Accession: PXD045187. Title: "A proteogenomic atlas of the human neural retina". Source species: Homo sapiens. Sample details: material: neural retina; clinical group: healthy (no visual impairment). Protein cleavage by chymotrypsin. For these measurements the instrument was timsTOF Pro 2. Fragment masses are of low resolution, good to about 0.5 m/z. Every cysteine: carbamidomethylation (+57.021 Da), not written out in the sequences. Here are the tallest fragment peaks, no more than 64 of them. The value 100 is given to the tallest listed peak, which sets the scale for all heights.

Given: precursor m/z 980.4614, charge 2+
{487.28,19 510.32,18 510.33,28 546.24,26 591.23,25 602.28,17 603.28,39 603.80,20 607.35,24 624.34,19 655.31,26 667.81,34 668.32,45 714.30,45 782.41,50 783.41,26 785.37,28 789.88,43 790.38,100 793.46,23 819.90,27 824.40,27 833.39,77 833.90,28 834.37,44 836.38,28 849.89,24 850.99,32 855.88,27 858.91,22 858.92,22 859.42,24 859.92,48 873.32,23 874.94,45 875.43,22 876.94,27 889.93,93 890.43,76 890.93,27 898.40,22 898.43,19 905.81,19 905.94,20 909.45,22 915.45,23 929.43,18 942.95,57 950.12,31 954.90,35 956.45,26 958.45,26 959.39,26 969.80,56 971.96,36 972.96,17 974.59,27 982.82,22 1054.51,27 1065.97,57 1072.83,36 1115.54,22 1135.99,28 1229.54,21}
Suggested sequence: MIQGGDFTRGDGTGGKSIY
Reliability: very high
Alternative assignments: none
Modified residues: none
Calculated mass: 1958.9156 Da
Share of listed intensity explained: 19%
Bond coverage: 7 of 18
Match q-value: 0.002
Protein: Peptidyl-prolyl cis-trans isomerase B (PPIB, P23284)
Ions assigned: 487.28 (b5), 510.33 (y4), 602.28 (b6), 607.35 (y6-NH3), 624.34 (y6), 782.41 (y8), 783.41 (y8 isotope), 789.88 (b16²⁺), 833.39 (b8-NH3 or b17²⁺), 889.93 (b18²⁺)